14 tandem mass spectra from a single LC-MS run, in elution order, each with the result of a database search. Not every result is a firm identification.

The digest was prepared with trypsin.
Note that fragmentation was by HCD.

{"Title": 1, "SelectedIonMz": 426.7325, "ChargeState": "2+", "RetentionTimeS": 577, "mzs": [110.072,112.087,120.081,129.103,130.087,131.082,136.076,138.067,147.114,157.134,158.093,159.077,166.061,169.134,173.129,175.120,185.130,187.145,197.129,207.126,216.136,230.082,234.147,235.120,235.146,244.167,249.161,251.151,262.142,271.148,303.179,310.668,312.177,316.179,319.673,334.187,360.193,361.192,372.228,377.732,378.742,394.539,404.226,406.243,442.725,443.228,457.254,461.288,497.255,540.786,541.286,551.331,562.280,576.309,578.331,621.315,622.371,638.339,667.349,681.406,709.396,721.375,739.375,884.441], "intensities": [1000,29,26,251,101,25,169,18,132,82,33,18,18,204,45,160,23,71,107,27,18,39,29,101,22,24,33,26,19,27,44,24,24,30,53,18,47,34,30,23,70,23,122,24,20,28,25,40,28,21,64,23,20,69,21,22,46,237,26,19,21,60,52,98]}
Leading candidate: no reliable match

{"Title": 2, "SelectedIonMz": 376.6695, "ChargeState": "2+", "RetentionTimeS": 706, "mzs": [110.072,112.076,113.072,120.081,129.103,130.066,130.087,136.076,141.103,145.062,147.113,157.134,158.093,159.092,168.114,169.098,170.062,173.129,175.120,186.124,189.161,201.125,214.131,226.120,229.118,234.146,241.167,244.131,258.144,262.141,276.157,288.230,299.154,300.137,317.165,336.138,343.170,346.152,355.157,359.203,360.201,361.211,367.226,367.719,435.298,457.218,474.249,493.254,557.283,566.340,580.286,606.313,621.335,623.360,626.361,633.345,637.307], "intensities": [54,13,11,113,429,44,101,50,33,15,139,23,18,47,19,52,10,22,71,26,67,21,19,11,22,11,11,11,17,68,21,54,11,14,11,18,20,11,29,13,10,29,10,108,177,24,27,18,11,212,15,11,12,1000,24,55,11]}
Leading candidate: DGSGNFR (0.90)
Elemental formula: C30H45N11O12; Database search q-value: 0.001; Protein match: Pectinesterase (LOC123160868, A0A3B6SAB6)
Fragment matches:
120.081  immonium F
175.120  y1+
158.093  y1-NH3+
493.254  y4+
580.286  y5+
145.062  a2+
637.307  y6+

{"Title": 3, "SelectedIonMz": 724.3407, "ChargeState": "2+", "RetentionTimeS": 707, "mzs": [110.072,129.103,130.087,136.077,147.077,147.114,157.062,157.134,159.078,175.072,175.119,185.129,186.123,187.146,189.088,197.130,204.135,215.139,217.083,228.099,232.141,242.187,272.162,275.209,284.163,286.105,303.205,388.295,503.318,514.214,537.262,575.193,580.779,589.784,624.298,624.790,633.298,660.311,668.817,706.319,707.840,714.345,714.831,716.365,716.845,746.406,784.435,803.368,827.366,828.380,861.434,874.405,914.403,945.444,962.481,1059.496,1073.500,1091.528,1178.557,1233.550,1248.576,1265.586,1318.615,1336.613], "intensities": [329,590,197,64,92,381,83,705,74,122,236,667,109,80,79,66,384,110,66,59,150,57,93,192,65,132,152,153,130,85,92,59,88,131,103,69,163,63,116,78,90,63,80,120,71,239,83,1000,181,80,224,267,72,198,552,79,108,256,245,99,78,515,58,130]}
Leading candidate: LTSSNAAPSSAGNDR (0.99)
Elemental formula: C56H94N20O25; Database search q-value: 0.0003
Fragment matches:
803.368  y8+
874.405  y9+
175.119  y1+
945.444  y10+
215.139  b2+
1233.550  y13+
187.146  a2+
1059.496  y11+
706.319  y7+
197.130  b2-H2O+
284.163  b3-H2O+

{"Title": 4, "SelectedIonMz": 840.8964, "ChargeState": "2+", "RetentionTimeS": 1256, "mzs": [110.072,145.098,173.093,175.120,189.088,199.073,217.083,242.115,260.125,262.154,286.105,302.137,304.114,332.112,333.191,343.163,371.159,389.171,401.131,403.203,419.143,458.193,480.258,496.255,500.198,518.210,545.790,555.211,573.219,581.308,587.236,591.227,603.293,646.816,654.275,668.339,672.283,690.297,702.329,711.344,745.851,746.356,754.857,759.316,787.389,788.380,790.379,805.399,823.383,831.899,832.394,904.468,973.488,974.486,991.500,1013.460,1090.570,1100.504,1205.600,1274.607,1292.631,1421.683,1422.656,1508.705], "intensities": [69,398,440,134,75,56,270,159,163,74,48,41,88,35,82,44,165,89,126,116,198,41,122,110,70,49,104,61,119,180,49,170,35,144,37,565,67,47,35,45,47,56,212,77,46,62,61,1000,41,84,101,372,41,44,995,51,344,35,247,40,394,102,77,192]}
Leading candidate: TASESDVSVHSTFASR (0.99)
Elemental formula: C69H109N21O28; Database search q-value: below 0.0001
Fragment matches:
805.399  y7+
991.500  y9+
668.339  y6+
173.093  b2+
145.098  a2+
1292.631  y12+
904.468  y8+
1090.570  y10+
217.083  int SE
1205.600  y11+
754.857  y14++
419.143  int SESD
1508.705  y14+
581.308  y5+
591.227  b6+
371.159  b4-H2O+
260.125  b3+
242.115  b3-H2O+
646.816  y12++
175.120  y1+
480.258  y4+
573.219  b6-H2O+
496.255  y9++
545.790  y10++
1421.683  y13+
832.394  p-NH3++
389.171  b4+
304.114  int SES
831.899  p-H2O++
333.191  y3+
759.316  b8-H2O+
189.088  int ST
262.154  y2+
110.072  immonium H
672.283  b7-H2O+
788.380  y7-NH3+
790.379  y15++
746.356  y14-H2O++ iso1
199.073  int SE-H2O
1013.460  b10+
286.105  int SES-H2O
745.851  y14-H2O++
690.297  b7+
787.389  y7-H2O+
711.344  y13++
974.486  y9-NH3+
302.137  int SDV
458.193  b5-H2O+
973.488  y9-H2O+
1274.607  y12-H2O+
332.112  int ESD
1100.504  b11+
702.329  y13-H2O++

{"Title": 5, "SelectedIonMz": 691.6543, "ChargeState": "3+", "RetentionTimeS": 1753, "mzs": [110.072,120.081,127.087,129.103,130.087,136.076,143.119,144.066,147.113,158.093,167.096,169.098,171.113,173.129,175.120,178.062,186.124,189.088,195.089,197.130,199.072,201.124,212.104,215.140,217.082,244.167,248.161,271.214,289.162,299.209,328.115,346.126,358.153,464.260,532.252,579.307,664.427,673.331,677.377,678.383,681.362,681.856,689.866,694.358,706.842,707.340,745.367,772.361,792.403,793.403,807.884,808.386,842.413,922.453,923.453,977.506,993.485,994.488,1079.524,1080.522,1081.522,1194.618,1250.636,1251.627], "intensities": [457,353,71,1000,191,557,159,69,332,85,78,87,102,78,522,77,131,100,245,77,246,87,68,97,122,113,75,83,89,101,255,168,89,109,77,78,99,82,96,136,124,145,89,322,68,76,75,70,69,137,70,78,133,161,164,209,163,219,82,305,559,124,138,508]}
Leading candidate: DTEIAMGSYQPHHTWATK (0.90)
Elemental formula: C91H133N25O29S; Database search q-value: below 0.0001
Fragment matches:
129.103  y1-H2O+
136.076  immonium Y
110.072  immonium H
147.113  y1+
328.115  b3-H2O+
199.072  b2-H2O+
977.506  y8+
130.087  y1-NH3+
346.126  b3+
217.082  b2+
189.088  a2+
808.386  y14++ iso1
707.340  y12++ iso1
248.161  y2+
807.884  y14++
772.361  y13++
706.842  y12++

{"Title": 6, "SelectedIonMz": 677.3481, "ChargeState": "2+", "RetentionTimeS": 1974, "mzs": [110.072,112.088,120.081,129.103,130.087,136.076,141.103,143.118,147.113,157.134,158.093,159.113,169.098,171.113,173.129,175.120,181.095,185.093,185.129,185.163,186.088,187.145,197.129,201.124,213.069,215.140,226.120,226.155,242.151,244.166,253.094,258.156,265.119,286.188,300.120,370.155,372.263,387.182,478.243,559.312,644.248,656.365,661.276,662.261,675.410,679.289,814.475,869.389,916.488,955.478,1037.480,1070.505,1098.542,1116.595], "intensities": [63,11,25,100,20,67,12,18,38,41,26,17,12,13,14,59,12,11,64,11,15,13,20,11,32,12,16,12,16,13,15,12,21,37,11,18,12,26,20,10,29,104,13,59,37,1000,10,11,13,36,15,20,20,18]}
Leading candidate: IAVDPSDPPSVEK (0.90)
Elemental formula: C59H96N14O22; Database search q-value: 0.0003
Fragment matches:
656.365  y6+
129.103  y1-H2O+
185.129  b2+
157.134  a2+
147.113  y1+
955.478  y9+
130.087  y1-NH3+
1070.505  y10+
478.243  y9++
559.312  y5+

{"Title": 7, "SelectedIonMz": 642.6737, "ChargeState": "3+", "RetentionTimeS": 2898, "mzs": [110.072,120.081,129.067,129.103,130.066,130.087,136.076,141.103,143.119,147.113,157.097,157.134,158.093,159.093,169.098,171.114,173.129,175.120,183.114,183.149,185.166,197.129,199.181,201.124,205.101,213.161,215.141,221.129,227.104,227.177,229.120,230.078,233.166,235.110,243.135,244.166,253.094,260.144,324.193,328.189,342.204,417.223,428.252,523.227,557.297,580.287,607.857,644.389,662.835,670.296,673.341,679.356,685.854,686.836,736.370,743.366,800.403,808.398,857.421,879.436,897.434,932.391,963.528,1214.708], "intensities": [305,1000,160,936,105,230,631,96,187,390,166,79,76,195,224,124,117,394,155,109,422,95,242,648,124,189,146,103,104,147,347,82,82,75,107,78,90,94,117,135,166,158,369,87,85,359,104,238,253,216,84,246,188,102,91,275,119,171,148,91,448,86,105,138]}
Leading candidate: EVLLFPAMKPQDEPPSK (0.99)
Elemental formula: C88H140N20O26S; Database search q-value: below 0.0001
Fragment matches:
120.081  immonium F
129.103  y1-H2O+
201.124  a2+
897.434  y8+
147.113  y1+
428.252  y4+
229.120  b2+
662.835  y12++
130.087  y1-NH3+
157.097  y3-H2O++
342.204  b3+
324.193  b3-H2O+
736.370  y13++
557.297  y5+

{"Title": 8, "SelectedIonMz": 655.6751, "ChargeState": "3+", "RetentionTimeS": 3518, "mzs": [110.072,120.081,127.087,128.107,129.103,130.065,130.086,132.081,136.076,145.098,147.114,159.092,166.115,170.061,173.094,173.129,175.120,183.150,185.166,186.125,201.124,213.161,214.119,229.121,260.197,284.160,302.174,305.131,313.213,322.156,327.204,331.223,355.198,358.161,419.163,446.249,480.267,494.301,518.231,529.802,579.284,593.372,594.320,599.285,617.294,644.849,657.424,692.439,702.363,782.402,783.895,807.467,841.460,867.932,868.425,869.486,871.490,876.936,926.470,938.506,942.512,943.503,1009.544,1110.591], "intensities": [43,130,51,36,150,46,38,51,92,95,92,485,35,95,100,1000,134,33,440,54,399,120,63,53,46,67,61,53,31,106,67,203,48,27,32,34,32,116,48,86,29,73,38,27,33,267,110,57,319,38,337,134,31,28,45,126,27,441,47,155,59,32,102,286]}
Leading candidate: LVWYDTEVTAIVEDRR (0.99)
Elemental formula: C88H137N23O28; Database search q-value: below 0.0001
Fragment matches:
159.092  immonium W
876.936  y14++
185.166  a2+
783.895  y13++
702.363  y12++
644.849  y11++
331.223  y2+
175.120  y1+
213.161  b2+
173.094  int TA
145.098  int TA-CO
136.076  immonium Y
529.802  y9++
942.512  y8-NH3+
229.121  int EV
926.470  y15++
868.425  y14-NH3++
594.320  y10++
166.115  y2++
446.249  y3+
480.267  y8++
313.213  y2-H2O+
841.460  y7-NH3+
867.932  y14-H2O++
Probable co-eluting peptide: TVTAMDVVYALK [z=2] - y1+ 147.114, b2+ 201.124, y2+ 260.197, b3+ 302.174, y4+ 494.301, y5+ 593.372, y6+ 692.439, y7+ 807.467, y8+ 938.506, y9+ 1009.544, y10+ 1110.591

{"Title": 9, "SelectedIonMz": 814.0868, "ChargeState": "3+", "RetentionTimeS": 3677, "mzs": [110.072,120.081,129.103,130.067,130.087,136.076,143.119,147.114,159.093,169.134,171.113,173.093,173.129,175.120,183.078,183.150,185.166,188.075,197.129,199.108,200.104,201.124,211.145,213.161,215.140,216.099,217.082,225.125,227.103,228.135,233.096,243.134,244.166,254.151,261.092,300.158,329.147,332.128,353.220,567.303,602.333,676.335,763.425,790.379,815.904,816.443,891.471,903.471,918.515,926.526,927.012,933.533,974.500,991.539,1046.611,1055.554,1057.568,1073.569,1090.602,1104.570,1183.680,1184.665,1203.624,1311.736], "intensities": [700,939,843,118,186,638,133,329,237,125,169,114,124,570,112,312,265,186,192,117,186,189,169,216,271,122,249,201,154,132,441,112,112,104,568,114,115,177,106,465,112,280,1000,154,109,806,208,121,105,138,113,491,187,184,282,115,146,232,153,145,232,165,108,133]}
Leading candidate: MEAQEAENLLQHLGIPVPHSAR (0.90)
Elemental formula: C105H170N32O33S; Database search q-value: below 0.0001
Fragment matches:
763.425  y7+
110.072  immonium H
175.120  y1+
261.092  b2+
933.533  y9+
567.303  y5+
233.096  a2+
1046.611  y10+
1183.680  y11+
332.128  b3+
926.526  y17++
1311.736  y12+
329.147  int EAQ
Probable co-eluting peptide: LVVDEAVNDDNSVVALNPATMEK [z=3] - y1+ 147.114, b2+ 213.161, y6+ 676.335, y7+ 790.379, y8+ 903.471, y9+ 974.500, y10+ 1073.569

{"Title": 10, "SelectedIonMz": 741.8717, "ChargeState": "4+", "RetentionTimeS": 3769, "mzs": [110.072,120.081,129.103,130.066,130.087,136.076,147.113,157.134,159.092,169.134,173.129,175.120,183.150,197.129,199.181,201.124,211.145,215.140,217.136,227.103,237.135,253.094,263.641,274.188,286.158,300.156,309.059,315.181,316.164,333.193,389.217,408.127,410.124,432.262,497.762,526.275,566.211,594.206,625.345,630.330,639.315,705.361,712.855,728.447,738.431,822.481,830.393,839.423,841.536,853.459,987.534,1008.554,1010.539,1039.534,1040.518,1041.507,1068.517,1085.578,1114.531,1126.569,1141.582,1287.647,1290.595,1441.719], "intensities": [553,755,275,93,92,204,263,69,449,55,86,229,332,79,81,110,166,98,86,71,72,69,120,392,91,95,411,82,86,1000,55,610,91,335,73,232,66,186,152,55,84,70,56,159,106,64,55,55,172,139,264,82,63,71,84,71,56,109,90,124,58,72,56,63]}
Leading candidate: FPDGSYHLTGLVHVSEVSWDLVHDVR (0.90)
Elemental formula: C135H198N36O40; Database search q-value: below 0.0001
Fragment matches:
120.081  immonium F
110.072  immonium H
159.092  immonium W
274.188  y2+
526.275  y4+
175.120  y1+
136.076  immonium Y
625.345  y5+
853.459  y7+
1126.569  y9+
263.641  y4++
738.431  y6+
217.136  a2+
1287.647  b12+
1039.534  y8+
1441.719  y12+
712.855  b13++
839.423  y14++
389.217  y3+

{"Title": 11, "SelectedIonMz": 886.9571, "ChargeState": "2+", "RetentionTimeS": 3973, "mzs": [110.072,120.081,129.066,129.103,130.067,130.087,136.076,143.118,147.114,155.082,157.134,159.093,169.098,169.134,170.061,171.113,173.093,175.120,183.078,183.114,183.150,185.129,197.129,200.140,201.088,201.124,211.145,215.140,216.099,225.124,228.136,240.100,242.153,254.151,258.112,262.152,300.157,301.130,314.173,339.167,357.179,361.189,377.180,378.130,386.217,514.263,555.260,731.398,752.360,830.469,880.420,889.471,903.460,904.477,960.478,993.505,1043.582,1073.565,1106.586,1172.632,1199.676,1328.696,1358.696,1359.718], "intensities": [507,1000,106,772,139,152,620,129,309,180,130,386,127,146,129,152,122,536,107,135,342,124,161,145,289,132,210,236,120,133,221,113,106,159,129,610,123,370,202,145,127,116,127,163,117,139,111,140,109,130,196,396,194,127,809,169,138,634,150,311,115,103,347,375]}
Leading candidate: EALMEGVNVVAEEIAAK (0.90)
Elemental formula: C76H129N19O27S; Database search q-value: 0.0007
Fragment matches:
129.103  y1-H2O+
147.114  y1+
201.088  b2+
314.173  b3+
130.087  y1-NH3+
200.140  y2-H2O+
731.398  y7+
1043.582  y10+
201.124  y2-NH3+
830.469  y8+
173.093  a2+
1199.676  y12+
183.078  b2-H2O+
Probable co-eluting peptide: EQVFSTYSDNQPGVLIQVYEGER [z=3] - y1+ 175.120, b2+ 258.112, b3+ 357.179, y6+ 752.360, y7+ 880.420, y8+ 993.505, y9+ 1106.586

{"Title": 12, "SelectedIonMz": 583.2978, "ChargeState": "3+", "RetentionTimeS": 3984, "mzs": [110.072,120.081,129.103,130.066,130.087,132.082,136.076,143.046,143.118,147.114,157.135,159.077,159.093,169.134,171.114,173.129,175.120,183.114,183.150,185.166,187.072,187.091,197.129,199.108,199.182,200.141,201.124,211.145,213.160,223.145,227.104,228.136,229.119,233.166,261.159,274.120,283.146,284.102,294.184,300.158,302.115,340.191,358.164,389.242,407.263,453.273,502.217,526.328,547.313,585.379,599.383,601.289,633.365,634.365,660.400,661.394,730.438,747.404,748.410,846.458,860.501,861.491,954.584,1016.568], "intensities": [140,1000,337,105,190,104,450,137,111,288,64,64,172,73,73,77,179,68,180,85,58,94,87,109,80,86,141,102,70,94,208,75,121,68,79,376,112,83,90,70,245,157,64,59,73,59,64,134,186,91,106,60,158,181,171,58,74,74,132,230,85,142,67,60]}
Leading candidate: SGVEEVMGLGELSALEK (0.99)
Elemental formula: C74H126N18O28S; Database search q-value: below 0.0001
Fragment matches:
129.103  y1-H2O+
147.114  y1+
846.458  y8+
130.087  y1-NH3+
547.313  y5+
660.400  y6+
130.066  y2-NH3++
502.217  b5+
601.289  b6+
1016.568  y10+
389.242  y3+

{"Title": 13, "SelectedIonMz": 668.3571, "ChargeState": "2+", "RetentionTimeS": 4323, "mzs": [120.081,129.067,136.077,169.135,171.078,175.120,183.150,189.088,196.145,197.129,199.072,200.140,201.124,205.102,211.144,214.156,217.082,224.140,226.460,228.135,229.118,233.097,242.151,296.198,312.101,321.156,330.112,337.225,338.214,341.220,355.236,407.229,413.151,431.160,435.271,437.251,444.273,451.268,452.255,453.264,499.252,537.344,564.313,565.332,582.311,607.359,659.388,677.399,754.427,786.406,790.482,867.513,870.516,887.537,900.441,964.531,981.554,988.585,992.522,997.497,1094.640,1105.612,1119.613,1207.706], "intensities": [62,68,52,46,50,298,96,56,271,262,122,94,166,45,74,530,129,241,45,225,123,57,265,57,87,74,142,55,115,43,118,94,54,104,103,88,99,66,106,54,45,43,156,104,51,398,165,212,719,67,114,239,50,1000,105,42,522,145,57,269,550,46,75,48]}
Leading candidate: ESMTPLLEFLR (0.90)
Elemental formula: C60H98N14O18S; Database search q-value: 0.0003
Fragment matches:
887.537  y7+
175.120  y1+
677.399  y5+
659.388  y5-H2O+
564.313  y4+
988.585  y8+
330.112  b3-H2O+
217.082  b2+
199.072  b2-H2O+
790.482  y6+
431.160  b4-H2O+
435.271  y3+
444.273  y7++
1119.613  y9+
120.081  immonium F
189.088  a2+
870.516  y7-NH3+
Probable co-eluting peptide: QLLNIFGIVYR [z=2] - b2+ 242.151, b3+ 355.236, y3+ 437.251, y5+ 607.359, y6+ 754.427, y7+ 867.513, y8+ 981.554, y9+ 1094.640

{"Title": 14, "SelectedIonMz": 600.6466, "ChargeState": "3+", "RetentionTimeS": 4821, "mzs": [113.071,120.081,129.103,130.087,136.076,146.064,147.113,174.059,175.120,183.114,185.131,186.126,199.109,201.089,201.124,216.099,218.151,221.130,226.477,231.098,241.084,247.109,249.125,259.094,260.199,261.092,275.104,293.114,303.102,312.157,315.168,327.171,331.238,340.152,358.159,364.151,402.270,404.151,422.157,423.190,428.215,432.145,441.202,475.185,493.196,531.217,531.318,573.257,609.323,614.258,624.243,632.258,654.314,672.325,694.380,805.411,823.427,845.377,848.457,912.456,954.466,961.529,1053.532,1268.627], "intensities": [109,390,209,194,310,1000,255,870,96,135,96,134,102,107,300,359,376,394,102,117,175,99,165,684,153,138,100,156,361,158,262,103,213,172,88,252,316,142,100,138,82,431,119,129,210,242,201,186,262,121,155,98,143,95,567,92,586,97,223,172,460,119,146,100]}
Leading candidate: TFTPTQVLGM[Oxidation]VFSDLK (0.90)
Elemental formula: C82H130N18O25S; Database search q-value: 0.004
Fragment matches:
221.130  a2+
120.081  immonium F
609.323  y5+
147.113  y1+
848.457  y8-CH4SO+
129.103  y1-H2O+
130.087  y1-NH3+
912.456  y8+
249.125  b2+
260.199  y2+
428.215  y7++